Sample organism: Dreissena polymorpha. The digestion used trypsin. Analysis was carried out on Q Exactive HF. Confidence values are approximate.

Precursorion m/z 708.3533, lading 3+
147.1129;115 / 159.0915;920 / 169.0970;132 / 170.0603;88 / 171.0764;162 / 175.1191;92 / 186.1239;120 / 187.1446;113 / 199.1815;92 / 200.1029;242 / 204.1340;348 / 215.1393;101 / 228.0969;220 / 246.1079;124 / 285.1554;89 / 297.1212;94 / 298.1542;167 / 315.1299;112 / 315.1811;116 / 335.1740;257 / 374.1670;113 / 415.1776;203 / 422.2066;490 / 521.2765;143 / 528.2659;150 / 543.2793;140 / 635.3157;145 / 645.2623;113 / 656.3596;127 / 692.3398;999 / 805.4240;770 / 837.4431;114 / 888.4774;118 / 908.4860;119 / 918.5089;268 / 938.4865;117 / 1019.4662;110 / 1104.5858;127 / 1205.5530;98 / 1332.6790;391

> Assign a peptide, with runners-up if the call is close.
{"SGTSGSWKPMWLLGNVSMGK": "99%"}

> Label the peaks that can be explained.
147.11 = y1, 204.13 = y2, 335.17 = y3, 422.21 = y4, 521.28 = y5, 635.32 = y6, 692.34 = y7, 805.42 = y8, 918.51 = y9, 1104.59 = y10, 1332.68 = y12, 246.11 = b3, 1019.47 = b10, 186.12 = y2-H2O, 228.10 = b3-H2O, 315.13 = b4-H2O, 645.26 = b7-H2O, 285.16 = int(LGN), 315.18 = int(WK), 415.18 = int(PMW), 528.27 = int(PMWL), 159.09 = immonium W

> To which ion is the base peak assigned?
What appears at m/z 692.3398 is y7, namely the last 7 residues (GNVSMGK), charge 1+.

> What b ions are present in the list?
b3 and b10.

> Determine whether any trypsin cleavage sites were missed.
None were missed.